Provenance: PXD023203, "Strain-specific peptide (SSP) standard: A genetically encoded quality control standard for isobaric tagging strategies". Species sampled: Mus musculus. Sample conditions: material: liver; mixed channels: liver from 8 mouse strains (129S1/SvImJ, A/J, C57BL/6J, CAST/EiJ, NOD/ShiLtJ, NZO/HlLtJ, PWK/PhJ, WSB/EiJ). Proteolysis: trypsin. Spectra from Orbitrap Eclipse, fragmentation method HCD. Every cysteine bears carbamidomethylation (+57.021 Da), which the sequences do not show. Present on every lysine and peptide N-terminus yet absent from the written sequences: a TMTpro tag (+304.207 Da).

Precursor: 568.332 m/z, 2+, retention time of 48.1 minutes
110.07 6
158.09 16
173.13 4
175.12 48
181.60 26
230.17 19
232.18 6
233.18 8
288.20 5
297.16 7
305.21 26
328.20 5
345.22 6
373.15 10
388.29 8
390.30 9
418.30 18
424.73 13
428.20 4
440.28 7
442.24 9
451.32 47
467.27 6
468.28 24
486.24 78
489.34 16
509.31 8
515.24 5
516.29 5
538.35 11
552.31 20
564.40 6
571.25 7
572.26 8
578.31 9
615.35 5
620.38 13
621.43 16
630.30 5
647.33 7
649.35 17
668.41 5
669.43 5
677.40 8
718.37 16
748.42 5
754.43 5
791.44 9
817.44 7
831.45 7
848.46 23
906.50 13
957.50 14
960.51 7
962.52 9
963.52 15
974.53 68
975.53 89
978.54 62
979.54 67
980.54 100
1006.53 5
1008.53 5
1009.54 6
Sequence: LAMGNGLR (confidence 0.99)
Mods: only the fixed ones
Matched intensity: 22%
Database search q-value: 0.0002
Observed mass: 1134.649 Da
Residues the ladder does not order: none
Fragment matches:
mz,ion
158.09,y1-17
175.12,y1
288.20,y2
305.21,tag ion
328.20,y3-17
345.22,y3
390.30,a1
418.30,b1
442.24,y4-17
489.34,b2
516.29,y5
620.38,b3
630.30,y6-17
647.33,y6
677.40,b4
718.37,y7
791.44,b5
848.46,b6